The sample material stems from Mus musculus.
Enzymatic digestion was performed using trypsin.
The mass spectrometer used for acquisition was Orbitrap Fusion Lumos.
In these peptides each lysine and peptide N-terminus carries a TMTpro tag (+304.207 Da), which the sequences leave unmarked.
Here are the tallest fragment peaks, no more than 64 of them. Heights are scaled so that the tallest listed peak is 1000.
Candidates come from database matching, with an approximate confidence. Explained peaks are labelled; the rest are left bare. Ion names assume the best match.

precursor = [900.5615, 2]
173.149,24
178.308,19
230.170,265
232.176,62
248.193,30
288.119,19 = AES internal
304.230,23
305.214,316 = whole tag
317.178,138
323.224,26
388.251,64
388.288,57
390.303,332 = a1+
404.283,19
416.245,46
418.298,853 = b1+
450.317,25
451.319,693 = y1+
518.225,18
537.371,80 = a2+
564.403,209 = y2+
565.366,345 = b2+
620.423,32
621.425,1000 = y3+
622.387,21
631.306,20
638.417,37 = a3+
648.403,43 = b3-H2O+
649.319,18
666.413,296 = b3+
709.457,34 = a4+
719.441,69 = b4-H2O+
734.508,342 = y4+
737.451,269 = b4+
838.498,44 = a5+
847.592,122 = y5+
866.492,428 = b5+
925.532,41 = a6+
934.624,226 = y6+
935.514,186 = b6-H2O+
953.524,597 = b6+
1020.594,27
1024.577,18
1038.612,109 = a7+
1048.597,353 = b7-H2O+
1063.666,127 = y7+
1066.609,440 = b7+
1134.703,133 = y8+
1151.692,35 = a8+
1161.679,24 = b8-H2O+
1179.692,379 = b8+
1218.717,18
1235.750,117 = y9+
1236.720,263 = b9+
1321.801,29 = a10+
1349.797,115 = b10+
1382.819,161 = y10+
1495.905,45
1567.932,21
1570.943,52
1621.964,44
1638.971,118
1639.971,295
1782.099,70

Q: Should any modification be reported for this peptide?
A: No modifications to list.

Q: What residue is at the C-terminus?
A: Residue: lysine (K).

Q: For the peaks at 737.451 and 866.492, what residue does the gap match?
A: The distance between the peaks is 129.041, which fits the residue mass of glutamate (E), 129.043.

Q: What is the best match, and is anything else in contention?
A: LFTAESLIGLK, 99%